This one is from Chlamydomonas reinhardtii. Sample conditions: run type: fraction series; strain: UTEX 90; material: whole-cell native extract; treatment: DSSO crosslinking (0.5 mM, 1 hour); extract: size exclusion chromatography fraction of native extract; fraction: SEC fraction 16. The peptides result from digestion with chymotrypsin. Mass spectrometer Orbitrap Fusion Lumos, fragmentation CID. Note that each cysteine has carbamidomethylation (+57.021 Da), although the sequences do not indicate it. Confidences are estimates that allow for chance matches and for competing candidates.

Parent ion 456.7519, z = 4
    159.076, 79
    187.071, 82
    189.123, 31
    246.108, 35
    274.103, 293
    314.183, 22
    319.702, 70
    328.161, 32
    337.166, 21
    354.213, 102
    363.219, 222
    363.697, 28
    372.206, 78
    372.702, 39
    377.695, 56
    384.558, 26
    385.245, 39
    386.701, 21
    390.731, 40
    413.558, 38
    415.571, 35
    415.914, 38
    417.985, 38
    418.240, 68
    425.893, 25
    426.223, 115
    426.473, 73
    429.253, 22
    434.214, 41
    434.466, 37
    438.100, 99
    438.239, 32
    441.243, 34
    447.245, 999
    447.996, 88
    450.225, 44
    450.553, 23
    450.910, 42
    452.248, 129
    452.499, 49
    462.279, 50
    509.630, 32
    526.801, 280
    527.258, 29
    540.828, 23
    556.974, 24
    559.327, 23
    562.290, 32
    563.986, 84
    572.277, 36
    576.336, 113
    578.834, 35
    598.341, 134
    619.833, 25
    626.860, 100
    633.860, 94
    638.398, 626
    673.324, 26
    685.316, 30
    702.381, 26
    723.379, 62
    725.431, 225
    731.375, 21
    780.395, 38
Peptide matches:
* AGRGTETVEQITRRLH (90%)
Mods: none; Intensity explained: 19%; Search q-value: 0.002; Protein: Guanylate kinase 1 (CHLRE_09g394102v5, A0A2K3DEF1); Species: Chlamydomonas reinhardtii; Precursor neutral mass: 1822.978 Da
Fragment matches:
462.279: y7++
526.801: y8++
576.336: y9++
384.558: y9+++
626.860: y10++
418.240: y10+++
572.277: b6
673.324: b7
337.166: b7++
386.701: b8++
556.974: b15+++
328.161: b7-H2O++
377.695: b8-H2O++
452.248: prec-H2O++++
452.499: prec-NH3++++